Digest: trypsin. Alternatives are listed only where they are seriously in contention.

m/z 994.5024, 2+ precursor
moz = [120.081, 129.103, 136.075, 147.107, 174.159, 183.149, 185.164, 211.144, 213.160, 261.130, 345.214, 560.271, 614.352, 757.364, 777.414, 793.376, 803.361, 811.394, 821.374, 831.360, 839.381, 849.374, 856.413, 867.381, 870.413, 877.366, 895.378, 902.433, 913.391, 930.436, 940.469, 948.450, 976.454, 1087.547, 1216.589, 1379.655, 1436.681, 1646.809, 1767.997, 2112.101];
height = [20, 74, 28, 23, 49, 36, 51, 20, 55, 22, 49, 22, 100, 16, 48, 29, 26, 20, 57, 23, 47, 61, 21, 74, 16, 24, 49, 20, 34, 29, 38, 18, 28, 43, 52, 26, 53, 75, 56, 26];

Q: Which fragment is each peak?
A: 345.214 (y3), 614.352 (y6), 777.414 (y7), 1087.547 (y9), 1216.589 (y10), 1379.655 (y11), 1436.681 (y12), 1646.809 (y14), 213.160 (b2), 129.103 (y1-H2O), 185.164 (a2), 183.149 (int. PL-CO), 211.144 (int. PL), 560.271 (int. PLGYE), 120.081 (immonium F), 136.075 (immonium Y)

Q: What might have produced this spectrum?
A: VLEPLGYEFYYPTAPTK
Estimated probability: 0.99

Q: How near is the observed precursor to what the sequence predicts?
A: Error -3.8 ppm vs. calculated m/z 994.5062.

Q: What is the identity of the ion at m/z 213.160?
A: The ion observed at m/z 213.160 is b2. It represents the first 2 residues (VL), charge 1+.

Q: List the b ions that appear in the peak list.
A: b2.